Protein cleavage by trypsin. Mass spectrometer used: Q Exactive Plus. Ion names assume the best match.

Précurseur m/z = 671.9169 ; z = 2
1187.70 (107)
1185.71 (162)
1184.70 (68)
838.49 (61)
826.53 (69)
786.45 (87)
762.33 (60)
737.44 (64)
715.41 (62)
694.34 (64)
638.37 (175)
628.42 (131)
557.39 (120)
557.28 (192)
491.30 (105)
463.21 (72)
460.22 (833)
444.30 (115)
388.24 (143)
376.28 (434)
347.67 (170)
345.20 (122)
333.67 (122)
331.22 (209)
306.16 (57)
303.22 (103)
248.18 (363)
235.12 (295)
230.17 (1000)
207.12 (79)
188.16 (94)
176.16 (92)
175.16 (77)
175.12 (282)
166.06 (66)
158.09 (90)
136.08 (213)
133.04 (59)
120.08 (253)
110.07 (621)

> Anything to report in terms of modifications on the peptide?
Yes, the peptide is modified: a TMT 6/10/11-plex tag on the N-terminus.

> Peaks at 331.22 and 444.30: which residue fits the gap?
The gap comes to 113.08. The residue that fits is leucine or isoleucine (L/I), residue mass 113.08.

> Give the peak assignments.
175.12: y1 +R
715.41: y7
786.45: y8 +A
331.22: b1 +(tmt)-T
444.30: b2 +L
557.39: b3 +L
628.42: b4 +A
826.53: b6 +PT
158.09: y1-NH3
303.22: a1
230.17: whole tag

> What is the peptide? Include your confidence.
(tmt)-TLLAPTLAASR (99%)

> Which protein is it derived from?
Complement C4 (C4, P01030), residues 1014 to 1024 (not unique: other genes encoding it, 1).

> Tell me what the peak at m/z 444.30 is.
The peak at m/z 444.30 is assigned to b2, which represents the first 2 residues (TL), charge 1+.